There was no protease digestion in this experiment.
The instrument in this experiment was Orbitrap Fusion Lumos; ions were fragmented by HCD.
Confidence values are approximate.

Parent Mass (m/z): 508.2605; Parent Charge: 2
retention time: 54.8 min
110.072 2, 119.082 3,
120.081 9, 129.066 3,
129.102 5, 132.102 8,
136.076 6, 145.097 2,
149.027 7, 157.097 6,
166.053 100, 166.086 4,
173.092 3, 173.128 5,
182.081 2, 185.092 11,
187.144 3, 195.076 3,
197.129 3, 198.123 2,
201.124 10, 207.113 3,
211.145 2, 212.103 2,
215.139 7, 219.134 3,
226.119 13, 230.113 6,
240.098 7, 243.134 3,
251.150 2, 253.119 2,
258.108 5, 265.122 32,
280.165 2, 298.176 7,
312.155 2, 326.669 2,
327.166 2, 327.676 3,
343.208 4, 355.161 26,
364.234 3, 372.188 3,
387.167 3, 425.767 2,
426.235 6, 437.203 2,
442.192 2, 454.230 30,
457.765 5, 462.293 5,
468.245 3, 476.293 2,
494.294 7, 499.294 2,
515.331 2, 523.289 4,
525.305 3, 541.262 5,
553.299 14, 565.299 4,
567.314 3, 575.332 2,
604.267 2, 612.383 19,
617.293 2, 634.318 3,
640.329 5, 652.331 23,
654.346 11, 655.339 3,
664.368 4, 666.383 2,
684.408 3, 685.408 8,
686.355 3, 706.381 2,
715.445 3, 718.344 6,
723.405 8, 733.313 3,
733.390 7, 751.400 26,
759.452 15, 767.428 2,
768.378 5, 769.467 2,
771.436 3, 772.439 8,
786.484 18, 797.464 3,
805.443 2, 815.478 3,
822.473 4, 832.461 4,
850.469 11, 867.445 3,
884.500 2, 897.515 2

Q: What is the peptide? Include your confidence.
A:
* SPLPQEVVM(+15.99) - very strong, 99%

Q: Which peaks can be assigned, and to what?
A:
ion	m/z
y1	166.053
y2	265.122
int(PQEV)	454.230
b7	751.400
int(PQE)	355.161
b6	652.331
int(PQEVV)	553.299
y6-CH4SO	654.346
b8	850.469
b2	185.092
y2-CH4SO	201.124
a7	723.405
b7-H2O	733.390
b3	298.176
y6	718.344
a2	157.097
int(PLPQE)	565.299
b5	523.289
int(PLPQEV)	664.368
a8	822.473
b8-H2O	832.461
b6-H2O	634.318
int(LPQE)	468.245
y7-CH4SO	767.428
b3-H2O	280.165
y5-NH3	604.267

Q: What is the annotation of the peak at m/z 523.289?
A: m/z 523.289 is assigned as b5, that is, the first 5 residues (SPLPQ), charge 1+.